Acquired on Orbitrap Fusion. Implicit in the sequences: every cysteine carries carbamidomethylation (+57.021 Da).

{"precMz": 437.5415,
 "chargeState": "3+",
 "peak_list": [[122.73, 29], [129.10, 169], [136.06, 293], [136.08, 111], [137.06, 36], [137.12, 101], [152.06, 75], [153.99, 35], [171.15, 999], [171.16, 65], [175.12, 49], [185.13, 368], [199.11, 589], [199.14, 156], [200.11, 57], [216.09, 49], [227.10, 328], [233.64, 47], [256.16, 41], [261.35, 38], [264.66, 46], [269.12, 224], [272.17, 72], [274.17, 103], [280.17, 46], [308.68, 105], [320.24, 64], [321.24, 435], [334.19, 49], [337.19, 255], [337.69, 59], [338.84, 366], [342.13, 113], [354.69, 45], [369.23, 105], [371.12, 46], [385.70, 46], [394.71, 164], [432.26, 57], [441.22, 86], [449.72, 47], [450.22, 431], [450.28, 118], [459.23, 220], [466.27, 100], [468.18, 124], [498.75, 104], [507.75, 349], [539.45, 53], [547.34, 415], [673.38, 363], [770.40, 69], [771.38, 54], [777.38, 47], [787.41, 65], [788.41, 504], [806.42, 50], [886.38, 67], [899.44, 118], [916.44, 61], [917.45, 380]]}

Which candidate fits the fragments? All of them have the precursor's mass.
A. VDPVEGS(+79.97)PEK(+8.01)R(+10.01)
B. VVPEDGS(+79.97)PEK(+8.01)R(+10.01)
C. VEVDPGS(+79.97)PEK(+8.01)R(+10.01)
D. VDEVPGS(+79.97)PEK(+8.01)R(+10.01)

B, that is, VVPEDGS(+79.97)PEK(+8.01)R(+10.01). Matched fragment ions of the b and y series: 5 for A, 7 for B, 5 for C and 5 for D.

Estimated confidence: 99%
Marked peaks:
  171.15 a2
  185.13 y1
  199.11 internal-PE-CO
  199.14 b2
  200.11 internal-PE-CO isotope
  227.10 internal-PE
  274.17 y4^2
  308.68 y5-H3PO4^2
  321.24 y2
  337.19 y6-H3PO4^2
  337.69 y6-H3PO4^2 isotope
  342.13 internal-PED
  394.71 y7-H3PO4^2
  432.26 y3-H2O
  450.28 y3
  459.23 y8-H3PO4^2
  507.75 y9-H3PO4^2
  547.34 y4
  673.38 y6-H3PO4
  788.41 y7-H3PO4
  886.38 y7
  917.45 y8-H3PO4